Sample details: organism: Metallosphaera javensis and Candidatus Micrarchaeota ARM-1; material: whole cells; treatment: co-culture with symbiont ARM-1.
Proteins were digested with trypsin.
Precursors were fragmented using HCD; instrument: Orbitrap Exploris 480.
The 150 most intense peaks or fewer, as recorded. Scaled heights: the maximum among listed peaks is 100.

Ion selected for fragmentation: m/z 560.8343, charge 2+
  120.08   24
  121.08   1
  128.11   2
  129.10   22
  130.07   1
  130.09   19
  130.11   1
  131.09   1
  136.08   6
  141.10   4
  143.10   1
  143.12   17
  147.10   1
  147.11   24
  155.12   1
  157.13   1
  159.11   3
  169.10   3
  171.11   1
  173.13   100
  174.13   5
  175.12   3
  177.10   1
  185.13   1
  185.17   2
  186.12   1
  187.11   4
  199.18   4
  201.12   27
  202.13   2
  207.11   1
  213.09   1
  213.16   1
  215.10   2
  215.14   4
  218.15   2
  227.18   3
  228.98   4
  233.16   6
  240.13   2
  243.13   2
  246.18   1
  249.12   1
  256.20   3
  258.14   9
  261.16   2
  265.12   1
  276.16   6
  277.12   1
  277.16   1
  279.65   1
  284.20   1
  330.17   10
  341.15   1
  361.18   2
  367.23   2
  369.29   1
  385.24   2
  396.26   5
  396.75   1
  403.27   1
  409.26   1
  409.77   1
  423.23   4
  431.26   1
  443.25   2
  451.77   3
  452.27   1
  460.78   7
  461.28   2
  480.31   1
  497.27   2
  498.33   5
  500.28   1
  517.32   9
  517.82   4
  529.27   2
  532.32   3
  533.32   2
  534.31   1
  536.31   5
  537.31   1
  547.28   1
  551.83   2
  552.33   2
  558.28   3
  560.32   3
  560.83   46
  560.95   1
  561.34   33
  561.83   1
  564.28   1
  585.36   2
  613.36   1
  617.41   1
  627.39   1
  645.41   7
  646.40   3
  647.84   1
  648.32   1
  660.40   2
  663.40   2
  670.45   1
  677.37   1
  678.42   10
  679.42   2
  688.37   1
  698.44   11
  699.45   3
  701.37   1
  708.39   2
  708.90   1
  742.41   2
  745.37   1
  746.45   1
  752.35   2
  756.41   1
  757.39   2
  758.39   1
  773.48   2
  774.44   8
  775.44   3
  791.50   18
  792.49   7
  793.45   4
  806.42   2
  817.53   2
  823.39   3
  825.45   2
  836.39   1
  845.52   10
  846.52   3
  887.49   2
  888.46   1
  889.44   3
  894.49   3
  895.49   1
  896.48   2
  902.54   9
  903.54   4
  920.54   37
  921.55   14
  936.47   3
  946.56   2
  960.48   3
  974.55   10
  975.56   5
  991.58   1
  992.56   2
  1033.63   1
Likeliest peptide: SLELK[+14.0157]LFEK
Conf.: 90%
Modifications: methylation on K5 | Elemental formula: C53H89N11O15 | Calculated monoisotopic mass: 1119.6540 Da | Mass error: +0.1 ppm | Matched intensity: 74% | Bonds covered: 8 of 8 | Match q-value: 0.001 | Stretches of unproven order: none
Annotation: y1 147.11, y2 276.16, y3 423.23, y4 536.31, y5 678.42, y6 791.50, y6(2+) 396.26, y7 920.54, y7(2+) 460.78, y8 1033.63, y8(2+) 517.32, b2 201.12, b3 330.17, b4 443.25, b5 585.36, b6 698.44, b7 845.52, b8 974.55, y1-H2O 129.10, y1-NH3 130.09, y2-H2O 258.14, y5-H2O 660.40, y7-H2O 902.54, y7-H2O(2+) 451.77, a2 173.13, a6 670.45, a8 946.56, precursor-H2O(2+) 551.83, precursor-NH3(2+) 552.33, precursor(2+) 560.83, int. LE-CO 215.14, int. LF-CO 233.16, int. LE 243.13, int. FE-CO 249.12, int. LK[+14.0157] 256.20, int. LF 261.16, int. FE 277.12, int. ELK[+14.0157]-H2O 367.23, int. LK[+14.0157]L 369.29, int. ELK[+14.0157] 385.24, int. K[+14.0157]LF 403.27, int. LELK[+14.0157] 498.33, int. K[+14.0157]LFE 532.32, imm(F) 120.08, imm(F) iso1 121.08, y1-H2O iso1 130.11, y1-NH3 iso1 131.09, a2 iso1 174.13, b2 iso1 202.13, y2 iso1 277.16, y7-H2O(2+) iso1 452.27, y7(2+) iso1 461.28, y8(2+) iso1 517.82, int. K[+14.0157]LFE iso1 533.32, y4 iso1 537.31, precursor(2+) iso1 561.34, y5 iso1 679.42, b6 iso1 699.45, b7 iso1 846.52, y7-H2O iso1 903.54, y7 iso1 921.55, b8 iso1 975.56